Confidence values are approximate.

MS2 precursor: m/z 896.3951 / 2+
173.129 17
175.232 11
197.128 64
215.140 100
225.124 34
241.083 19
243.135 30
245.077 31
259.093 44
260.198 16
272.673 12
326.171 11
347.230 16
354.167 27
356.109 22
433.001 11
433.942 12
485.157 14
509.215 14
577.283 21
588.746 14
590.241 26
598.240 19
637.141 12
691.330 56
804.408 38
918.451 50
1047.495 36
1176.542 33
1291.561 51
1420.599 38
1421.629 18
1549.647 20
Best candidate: ELEEDEENLNDDSLK
Confidence: almost certain
PTMs: none
Elemental formula: C72H114N18O35
Precursor mass error: +3.5 ppm
Share of listed intensity explained: 72%
Neutral mass: 1790.776 Da
Explained peaks: 215.140 (a2+); 691.330 (y6+); 1291.561 (y11+); 918.451 (y8+); 259.093 (internal-EE); 804.408 (y7+); 1420.599 (y12+); 1047.495 (y9+); 225.124 (b2-H2O+); 1176.542 (y10+); 245.077 (internal-ED); 243.135 (b2+); 354.167 (b3-H2O+); 577.283 (y5+); 1549.647 (y13+); 241.083 (internal-EE-H2O); 598.240 (b5-H2O+); 347.230 (y3+); 260.198 (y2+)

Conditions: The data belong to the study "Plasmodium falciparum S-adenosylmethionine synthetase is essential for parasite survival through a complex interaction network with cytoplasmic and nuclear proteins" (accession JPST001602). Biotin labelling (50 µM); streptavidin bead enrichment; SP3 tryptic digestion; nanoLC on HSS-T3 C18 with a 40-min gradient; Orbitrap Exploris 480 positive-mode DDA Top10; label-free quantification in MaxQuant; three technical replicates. Conditions of this sample: organism: Plasmodium falciparum; strain: NF54; extract: streptavidin pull-down of biotinylated proteins; method: nanoLC-MS/MS Orbitrap Exploris 480 DDA positive mode. Proteins were digested with trypsin. For these spectra the fragmentation method was HCD.